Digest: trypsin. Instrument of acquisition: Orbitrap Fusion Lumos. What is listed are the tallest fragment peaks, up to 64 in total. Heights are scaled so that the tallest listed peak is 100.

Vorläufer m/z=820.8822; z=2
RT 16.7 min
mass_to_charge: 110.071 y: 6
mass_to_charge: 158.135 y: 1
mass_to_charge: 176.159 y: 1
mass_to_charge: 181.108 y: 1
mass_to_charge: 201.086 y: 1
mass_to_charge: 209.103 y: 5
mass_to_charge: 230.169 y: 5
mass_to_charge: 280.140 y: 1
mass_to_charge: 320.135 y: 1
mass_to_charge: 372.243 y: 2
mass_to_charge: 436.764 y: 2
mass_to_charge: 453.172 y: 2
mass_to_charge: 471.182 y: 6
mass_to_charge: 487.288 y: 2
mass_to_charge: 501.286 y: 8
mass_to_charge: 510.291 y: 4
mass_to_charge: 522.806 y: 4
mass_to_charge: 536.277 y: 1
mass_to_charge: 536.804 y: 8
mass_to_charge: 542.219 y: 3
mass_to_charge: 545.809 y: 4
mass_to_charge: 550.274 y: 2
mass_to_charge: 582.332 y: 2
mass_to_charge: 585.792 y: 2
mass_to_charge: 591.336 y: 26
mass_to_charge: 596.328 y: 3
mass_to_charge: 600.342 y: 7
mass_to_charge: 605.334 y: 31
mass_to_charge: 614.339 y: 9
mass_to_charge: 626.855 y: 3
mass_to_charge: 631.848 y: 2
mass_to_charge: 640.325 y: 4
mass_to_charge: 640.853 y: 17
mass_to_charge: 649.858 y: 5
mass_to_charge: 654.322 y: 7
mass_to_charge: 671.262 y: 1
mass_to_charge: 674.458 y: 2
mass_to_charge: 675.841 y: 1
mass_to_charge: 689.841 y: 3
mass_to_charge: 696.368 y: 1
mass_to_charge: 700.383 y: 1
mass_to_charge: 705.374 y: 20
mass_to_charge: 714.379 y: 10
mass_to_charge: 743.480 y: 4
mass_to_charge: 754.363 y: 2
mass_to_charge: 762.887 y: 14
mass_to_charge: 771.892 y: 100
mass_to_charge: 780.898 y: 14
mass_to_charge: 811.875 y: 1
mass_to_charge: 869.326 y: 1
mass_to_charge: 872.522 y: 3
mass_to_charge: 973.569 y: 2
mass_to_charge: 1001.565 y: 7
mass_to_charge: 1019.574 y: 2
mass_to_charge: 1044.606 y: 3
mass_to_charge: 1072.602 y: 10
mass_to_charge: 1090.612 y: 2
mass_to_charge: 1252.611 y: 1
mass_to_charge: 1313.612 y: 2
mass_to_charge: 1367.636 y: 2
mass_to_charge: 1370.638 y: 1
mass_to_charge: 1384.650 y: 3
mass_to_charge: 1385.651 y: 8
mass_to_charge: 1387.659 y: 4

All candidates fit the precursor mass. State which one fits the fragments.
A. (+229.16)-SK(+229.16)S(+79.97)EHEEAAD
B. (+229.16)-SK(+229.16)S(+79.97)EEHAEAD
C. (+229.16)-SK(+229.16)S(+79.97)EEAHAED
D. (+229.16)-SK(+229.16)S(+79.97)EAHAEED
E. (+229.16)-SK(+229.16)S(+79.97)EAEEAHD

Option C. b and y ions matched in the spectrum: 3 for A, 6 for B, 9 for C, 4 for D and 6 for E.

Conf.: very likely, 95%
Interpreted peaks:
771.892  precursor-H3PO4^2
605.334  b7-H3PO4^2
705.374  b9-H3PO4^2
640.853  b8-H3PO4^2
1072.602  b6-H3PO4
501.286  b5-H3PO4^2
536.804  b6-H3PO4^2
1001.565  b5-H3PO4
654.322  b7^2
110.071  imm(H)
471.182  y4
209.103  AH internal
230.169  cleaved tag
743.480  b3-H3PO4
689.841  b8^2
872.522  b4-H3PO4
542.219  y5
550.274  b5^2
674.458  b2
585.792  b6^2
754.363  b9^2
453.172  y4-H2O
280.140  AHA internal
811.875  precursor-H2O^2
201.086  EA internal
671.262  y6
869.326  y8-H3PO4
181.108  AH-CO internal